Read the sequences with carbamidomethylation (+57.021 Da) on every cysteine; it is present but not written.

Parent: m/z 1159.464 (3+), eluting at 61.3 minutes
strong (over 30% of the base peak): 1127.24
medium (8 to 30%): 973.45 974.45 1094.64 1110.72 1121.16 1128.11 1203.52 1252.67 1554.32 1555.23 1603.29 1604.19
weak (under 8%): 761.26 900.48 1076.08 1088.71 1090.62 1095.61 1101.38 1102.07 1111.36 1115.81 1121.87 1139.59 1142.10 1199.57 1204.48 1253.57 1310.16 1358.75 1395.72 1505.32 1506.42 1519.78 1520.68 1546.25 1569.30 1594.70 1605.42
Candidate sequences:
- VQIPVSHPDPEPVS[Phospho]DNEDDS[Phospho]YDEEVHDPR (moderate, 65%)
- VQIPVSHPDPEPVS[Phospho]DNEDDSY[Phospho]DEEVHDPR (very weak, 20%)
- VQIPVSHPDPEPVSDNEDDS[Phospho]Y[Phospho]DEEVHDPR (very weak, 5%)
Taxon: Mus musculus; Observed mass: 3475.370 Da
Ion assignments (top candidate):
1139.59 y18++
1252.67 y20++
1358.75 y22++
761.26 b7
973.45 b9
1199.57 b11
1395.72 b13
1076.08 b19++
1603.29 b27++
1090.62 y18-H3PO4++
1203.52 y20-H3PO4++
1519.78 y26-H3PO4++
1110.72 b20-H3PO4++
1554.32 b27-H3PO4++
1127.24 parent-H3PO4+++
974.45 b9 isotope

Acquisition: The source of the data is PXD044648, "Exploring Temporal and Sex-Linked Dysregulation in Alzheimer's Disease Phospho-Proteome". The sample comes from Mus musculus. Sample details: material: hippocampus; time: 9 months of age; extract: TiO2-enriched phosphopeptides. Digestion protease: trypsin. Instrument = LTQ Orbitrap Elite; fragmentation = CID. Fragment tolerance: 0.5 m/z.